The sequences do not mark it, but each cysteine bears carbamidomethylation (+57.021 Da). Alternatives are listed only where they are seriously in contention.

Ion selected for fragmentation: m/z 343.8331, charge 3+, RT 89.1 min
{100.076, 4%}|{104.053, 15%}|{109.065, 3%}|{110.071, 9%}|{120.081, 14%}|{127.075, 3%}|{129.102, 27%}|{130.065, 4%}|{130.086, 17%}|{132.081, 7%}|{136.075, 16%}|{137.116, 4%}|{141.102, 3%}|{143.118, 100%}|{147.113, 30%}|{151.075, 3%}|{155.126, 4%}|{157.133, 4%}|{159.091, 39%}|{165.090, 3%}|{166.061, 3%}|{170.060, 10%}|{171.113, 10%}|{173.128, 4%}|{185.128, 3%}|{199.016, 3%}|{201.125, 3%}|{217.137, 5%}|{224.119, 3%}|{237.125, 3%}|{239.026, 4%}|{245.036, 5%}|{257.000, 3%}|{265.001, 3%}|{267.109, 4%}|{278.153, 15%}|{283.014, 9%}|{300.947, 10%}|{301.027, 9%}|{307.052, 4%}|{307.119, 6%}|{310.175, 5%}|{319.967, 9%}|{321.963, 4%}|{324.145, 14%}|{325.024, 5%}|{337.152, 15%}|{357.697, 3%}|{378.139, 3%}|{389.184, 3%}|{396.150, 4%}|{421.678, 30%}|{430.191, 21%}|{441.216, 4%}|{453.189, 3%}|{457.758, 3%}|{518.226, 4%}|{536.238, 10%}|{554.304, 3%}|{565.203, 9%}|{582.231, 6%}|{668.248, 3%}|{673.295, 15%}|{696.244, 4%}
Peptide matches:
1. GLWHEEMK, 99%
Intensity explained: 65% | Protein: Ribonucleoside-diphosphate reductase large subunit (RRM1, P23921) | Residues: 649-656 | Species: Homo sapiens | Observed mass: 1028.477 Da
Assigned peaks: a2 (143.118) | imm. W (159.091) | y6-NH3++ (421.678) | y1 (147.113) | y1-H2O (129.102) | y6++ (430.191) | y1-NH3 (130.086) | y5 (673.295) | y2 (278.153) | y5++ (337.152) | imm. M (104.053) | WH internal (324.145) | y4 (536.238) | b2 (171.113) | imm. H (110.071) | WHEE internal (582.231) | HEE internal (396.150) | y4-H2O (518.226) | HE internal (267.109) | WHE internal (453.189) | HEE-H2O internal (378.139) | y3-H2O (389.184)

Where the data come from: The origin of the sample is Homo sapiens. Sample details: material: breast tumour tissue (FFPE) spiked with super-SILAC mix. The proteins were cleaved with trypsin. Fragmented using HCD.